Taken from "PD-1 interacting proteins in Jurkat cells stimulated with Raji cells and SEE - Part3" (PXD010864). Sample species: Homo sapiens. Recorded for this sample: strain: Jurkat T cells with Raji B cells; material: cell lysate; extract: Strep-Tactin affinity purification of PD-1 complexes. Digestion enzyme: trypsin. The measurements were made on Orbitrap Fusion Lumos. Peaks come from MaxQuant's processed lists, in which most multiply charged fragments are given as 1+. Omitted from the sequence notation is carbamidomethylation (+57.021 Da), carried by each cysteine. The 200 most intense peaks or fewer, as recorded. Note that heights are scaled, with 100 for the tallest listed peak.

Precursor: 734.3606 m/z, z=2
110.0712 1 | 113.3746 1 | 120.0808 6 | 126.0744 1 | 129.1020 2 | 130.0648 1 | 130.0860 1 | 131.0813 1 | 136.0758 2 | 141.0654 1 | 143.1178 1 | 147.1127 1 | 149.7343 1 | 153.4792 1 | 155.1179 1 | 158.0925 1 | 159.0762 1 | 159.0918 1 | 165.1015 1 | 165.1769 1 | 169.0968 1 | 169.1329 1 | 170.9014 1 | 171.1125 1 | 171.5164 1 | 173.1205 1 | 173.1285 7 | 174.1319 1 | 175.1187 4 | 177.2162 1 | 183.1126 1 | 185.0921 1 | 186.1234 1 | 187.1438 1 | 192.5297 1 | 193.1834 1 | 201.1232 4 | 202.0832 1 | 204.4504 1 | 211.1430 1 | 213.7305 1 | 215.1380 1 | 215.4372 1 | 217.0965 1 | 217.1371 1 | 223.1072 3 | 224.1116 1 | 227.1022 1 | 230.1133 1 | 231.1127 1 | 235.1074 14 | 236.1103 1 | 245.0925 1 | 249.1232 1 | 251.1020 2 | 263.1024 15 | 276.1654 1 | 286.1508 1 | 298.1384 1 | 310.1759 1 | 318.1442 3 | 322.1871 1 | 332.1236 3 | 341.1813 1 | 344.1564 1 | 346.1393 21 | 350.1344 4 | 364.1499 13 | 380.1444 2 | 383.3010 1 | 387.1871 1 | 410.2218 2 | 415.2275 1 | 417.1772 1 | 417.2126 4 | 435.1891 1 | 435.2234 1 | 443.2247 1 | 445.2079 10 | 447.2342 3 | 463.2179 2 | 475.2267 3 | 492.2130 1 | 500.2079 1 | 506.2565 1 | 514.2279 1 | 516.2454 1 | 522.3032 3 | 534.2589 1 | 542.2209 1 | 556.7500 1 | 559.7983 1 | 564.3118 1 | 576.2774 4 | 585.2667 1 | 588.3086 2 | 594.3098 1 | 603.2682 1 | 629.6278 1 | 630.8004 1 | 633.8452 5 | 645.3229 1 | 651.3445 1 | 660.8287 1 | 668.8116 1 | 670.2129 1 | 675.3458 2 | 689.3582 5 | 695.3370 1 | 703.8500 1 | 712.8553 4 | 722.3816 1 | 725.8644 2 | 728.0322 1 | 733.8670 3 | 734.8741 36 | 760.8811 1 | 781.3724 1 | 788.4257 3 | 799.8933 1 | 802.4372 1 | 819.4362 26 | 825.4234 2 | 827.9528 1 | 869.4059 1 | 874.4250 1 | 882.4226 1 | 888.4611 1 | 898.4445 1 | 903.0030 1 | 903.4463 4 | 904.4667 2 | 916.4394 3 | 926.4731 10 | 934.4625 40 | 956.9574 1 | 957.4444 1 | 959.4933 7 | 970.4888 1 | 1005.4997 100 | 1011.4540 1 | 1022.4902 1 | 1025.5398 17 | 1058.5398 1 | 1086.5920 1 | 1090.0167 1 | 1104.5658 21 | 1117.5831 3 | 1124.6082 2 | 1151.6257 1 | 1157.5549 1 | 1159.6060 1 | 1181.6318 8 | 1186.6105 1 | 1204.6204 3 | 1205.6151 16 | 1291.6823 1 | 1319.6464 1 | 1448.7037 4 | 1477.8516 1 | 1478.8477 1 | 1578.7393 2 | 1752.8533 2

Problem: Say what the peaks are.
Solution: [(120.0808, "imm(F)"), (143.1178, "int(VA-CO)"), (158.0925, "y1-NH3"), (169.0968, "int(PA)"), (171.1125, "int(VA)"), (173.1285, "int(TV-CO)"), (174.1319, "int(TV-CO) 13C"), (175.1187, "y1"), (183.1126, "int(TV-H2O)"), (201.1232, "int(TV)"), (231.1127, "int(FT-H2O)"), (235.1074, "a2"), (236.1103, "a2 13C"), (245.0925, "b2-H2O"), (249.1232, "int(FT)"), (263.1024, "b2"), (276.1654, "y2"), (298.1384, "int(PAE)"), (346.1393, "b3-H2O"), (364.1499, "b3"), (387.1871, "int(TVAS[Formyl])"), (410.2218, "y7^2"), (435.2234, "a4"), (445.2079, "b4-H2O"), (463.2179, "b4"), (506.2565, "a5"), (516.2454, "b5-H2O"), (522.3032, "y4"), (534.2589, "b5"), (594.3098, "y11-H2O^2"), (645.3229, "int(PAEFVT)"), (651.3445, "y5"), (722.3816, "y6"), (819.4362, "y7"), (934.4625, "y8"), (1005.4997, "y9"), (1104.5658, "y10"), (1205.6151, "y11")]

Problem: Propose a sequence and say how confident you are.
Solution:
  DFTVAS[Formyl]PAEFVTR [0.90]

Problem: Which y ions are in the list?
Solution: y1, y2, y4, y5, y6, y7, y8, y9, y10 and y11.

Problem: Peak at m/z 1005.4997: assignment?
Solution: m/z 1005.4997 = y9; the last 9 residues (ASPAEFVTR), charge 1+.

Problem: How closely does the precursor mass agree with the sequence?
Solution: Calculated m/z 734.3594 implies an error of +1.7 ppm.

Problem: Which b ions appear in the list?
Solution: b2, b3, b4 and b5.